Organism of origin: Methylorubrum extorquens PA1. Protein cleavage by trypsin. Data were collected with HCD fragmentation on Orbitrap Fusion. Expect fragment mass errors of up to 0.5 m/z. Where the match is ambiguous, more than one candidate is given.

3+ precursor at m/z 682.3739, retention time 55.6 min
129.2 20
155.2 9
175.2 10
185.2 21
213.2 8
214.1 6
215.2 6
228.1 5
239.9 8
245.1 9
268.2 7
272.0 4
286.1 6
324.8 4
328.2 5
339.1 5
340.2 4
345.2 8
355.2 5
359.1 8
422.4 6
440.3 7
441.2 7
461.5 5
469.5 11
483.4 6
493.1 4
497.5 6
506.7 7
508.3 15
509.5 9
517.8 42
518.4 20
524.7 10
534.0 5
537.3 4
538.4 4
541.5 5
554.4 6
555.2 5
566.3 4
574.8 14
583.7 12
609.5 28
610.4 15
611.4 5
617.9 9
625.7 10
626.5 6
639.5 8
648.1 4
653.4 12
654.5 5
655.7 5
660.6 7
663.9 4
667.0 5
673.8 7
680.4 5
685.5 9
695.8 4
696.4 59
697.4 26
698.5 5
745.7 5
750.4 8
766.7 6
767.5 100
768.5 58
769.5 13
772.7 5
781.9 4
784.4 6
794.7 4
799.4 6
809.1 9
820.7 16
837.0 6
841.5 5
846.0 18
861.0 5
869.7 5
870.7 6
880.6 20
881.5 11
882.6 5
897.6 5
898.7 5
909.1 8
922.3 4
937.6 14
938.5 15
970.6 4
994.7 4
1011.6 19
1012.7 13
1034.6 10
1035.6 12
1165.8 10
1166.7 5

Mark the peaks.
767.5: y7
696.4: y6
517.8: y10(2+)
609.5: y5
697.4: y6 isotope
185.2: a2
880.6: y8
1011.6: b9
508.3: y4
610.4: y5 isotope
937.6: y9
1012.7: b9 isotope
583.7: b11(2+)
653.4: b6
881.5: y8 isotope
469.5: y9(2+)
1165.8: b11
1034.6: y10
175.2: y1
345.2: y3
213.2: b2
440.3: b4
422.4: b4-18
554.4: b5
1166.7: b11 isotope
897.6: b8
654.5: b6 isotope

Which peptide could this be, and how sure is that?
{"IVKVNVDENPGIASTYGIR": "secure"}

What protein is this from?
Thioredoxin (trxA, A0A1S1P312), residues 54 to 72.